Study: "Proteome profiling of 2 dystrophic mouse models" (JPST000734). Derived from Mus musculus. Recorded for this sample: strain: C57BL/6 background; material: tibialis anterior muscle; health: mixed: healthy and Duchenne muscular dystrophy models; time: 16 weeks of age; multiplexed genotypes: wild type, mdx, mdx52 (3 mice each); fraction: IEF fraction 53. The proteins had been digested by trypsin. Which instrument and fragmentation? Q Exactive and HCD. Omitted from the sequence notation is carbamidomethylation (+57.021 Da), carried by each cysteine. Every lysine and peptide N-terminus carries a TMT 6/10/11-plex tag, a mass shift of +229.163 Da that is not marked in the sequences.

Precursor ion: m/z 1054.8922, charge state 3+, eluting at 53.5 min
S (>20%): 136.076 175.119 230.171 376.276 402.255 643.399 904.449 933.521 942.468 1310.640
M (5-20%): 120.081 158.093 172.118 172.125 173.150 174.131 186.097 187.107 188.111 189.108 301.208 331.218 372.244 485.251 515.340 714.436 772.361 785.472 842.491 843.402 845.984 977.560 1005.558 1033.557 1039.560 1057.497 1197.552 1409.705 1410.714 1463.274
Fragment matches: 120.08 = imm F, 136.08 = imm Y, 158.09 = y(1)-NH3, 175.12 = y(1), 230.17 = whole tag, 331.22 = b(1), 402.26 = b(2), 485.25 = y(3), 515.34 = b(3), 643.40 = b(4), 714.44 = b(5), 772.36 = y(6), 785.47 = b(6), 842.49 = b(7), 843.40 = y(7), 942.47 = y(8), 977.56 = a(8), 1005.56 = b(8), 1033.56 = precursor-CH4SO+++, 1057.50 = y(9), 1197.55 = y(11)-CH4SO, 1310.64 = y(12)-CH4SO, 1409.71 = y(13)-CH4SO, 1410.71 = y(13)-CH4SO isotope
Peptide: TAIQAAGYP(+15.99)DKVVIGM(+15.99)DVAASEFYR
Est. probability: 65%